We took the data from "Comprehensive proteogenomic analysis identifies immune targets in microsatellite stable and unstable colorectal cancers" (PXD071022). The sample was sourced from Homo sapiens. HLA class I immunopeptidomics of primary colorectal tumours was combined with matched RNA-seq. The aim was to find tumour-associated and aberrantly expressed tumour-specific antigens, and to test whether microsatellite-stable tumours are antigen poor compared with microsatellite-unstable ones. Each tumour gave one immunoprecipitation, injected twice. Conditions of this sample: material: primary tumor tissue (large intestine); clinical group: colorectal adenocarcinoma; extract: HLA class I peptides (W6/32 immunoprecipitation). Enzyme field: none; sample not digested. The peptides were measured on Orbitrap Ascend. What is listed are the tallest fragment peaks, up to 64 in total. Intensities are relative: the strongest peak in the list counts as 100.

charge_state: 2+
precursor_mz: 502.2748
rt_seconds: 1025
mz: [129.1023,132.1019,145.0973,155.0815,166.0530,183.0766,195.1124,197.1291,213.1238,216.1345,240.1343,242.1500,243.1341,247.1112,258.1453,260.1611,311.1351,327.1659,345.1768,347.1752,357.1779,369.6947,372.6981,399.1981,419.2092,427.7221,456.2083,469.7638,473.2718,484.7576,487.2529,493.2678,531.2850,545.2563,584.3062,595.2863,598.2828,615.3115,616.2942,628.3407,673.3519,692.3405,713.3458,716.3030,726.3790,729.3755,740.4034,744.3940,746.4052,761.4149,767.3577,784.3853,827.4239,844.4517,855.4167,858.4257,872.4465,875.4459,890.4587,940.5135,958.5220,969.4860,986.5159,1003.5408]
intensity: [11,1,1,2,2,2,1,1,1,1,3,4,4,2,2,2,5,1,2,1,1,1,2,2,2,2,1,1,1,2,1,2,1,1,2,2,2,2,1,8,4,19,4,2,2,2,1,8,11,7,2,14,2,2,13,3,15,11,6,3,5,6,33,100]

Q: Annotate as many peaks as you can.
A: 132.1019: y1, 240.1343: b2-H2O, 242.1500: y2-H2O, 243.1341: y2-NH3, 258.1453: b2, 260.1611: y2, 327.1659: b3-H2O, 345.1768: b3, 372.6981: b7++, 427.7221: b8-H2O++, 473.2718: b4, 493.2678: prec-H2O++, 584.3062: b5-H2O, 673.3519: b6, 726.3790: b7-H2O, 729.3755: y7-NH3, 744.3940: b7, 746.4052: y7, 844.4517: a8, 855.4167: b8-NH3, 858.4257: y8-NH3, 872.4465: b8, 875.4459: y8, 1003.5408: prec

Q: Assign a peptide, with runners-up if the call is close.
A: {"KESKEAAQL": "99%"}

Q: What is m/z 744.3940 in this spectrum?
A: Assignment for m/z 744.3940: b7, i.e. the first 7 residues (KESKEAA), charge 1+.

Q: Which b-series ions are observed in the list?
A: b2, b3, b4, b6, b7 and b8.

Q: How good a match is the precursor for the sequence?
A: With a calculated m/z of 502.2746, the error comes to +0.5 ppm.

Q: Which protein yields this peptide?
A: AP-1 complex subunit gamma-like 2 (AP1G2, O75843), residues 600 to 608.